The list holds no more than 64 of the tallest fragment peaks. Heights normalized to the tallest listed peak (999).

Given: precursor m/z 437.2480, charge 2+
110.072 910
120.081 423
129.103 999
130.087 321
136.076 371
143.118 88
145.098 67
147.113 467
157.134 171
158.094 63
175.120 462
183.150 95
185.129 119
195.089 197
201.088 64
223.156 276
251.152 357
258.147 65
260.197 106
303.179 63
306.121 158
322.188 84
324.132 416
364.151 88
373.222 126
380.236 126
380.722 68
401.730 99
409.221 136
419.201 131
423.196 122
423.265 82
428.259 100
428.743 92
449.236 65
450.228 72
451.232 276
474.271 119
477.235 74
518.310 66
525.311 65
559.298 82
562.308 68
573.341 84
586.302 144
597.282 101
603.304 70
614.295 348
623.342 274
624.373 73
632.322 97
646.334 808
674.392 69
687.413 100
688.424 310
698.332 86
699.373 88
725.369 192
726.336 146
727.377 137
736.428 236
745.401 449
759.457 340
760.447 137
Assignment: HLAEYLK
Certainty: near certain
Elemental formula: C41H64N10O11; Precursor error: +6.7 ppm; Share of listed intensity explained: 44%; Bonds covered: 6 of 6; Taxon: Nitratidesulfovibrio vulgaris; Measured neutral mass: 872.481 Da
Ions assigned:
- 147.113: y1
- 260.197: y2
- 423.265: y3
- 623.342: y5
- 736.428: y6
- 251.152: b2
- 322.188: b3
- 451.232: b4
- 614.295: b5
- 727.377: b6
- 129.103: y1-H2O
- 130.087: y1-NH3
- 223.156: a2
- 586.302: a5
- 364.151: int(AEY)
- 477.235: int(LAEY)
- 110.072: imm. H
- 136.076: imm. Y

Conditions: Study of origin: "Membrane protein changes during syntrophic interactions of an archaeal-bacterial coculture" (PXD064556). The study covers Nitratidesulfovibrio vulgaris str. Hildenborough and Methanococcus maripaludis S2. Digestion: trypsin. The spectra come from Orbitrap Exploris 480, and fragmentation was by HCD.